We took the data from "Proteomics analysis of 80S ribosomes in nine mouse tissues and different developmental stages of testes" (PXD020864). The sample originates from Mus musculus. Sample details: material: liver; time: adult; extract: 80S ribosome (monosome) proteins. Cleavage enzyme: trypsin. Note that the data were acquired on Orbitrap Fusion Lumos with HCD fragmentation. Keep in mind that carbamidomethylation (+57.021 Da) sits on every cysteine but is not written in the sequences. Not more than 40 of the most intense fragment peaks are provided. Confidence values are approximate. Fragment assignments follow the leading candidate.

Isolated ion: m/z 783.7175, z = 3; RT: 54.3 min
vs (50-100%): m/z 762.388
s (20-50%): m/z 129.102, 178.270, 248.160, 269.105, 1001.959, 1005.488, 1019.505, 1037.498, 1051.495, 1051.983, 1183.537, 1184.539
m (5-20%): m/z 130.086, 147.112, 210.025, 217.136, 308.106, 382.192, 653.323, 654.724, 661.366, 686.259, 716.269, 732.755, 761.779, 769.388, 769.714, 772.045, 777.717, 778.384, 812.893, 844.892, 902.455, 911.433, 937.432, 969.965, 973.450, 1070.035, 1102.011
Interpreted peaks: 762.388 parent-CH4SO+++; 248.160 y2; 1001.959 b18++; 1051.495 b19++; 129.102 a1; 147.112 y1; 844.892 b15++; 130.086 y1-NH3; 973.450 b17++; 661.366 y6; 911.433 y16++; 777.717 parent-H2O+++; 1102.011 b20++
Proposed peptide: (+43.01)-IASGRPYNPSM(+15.99)SRPDAWGVTK
How sure: 25%
Neutral mass: 2348.131 Da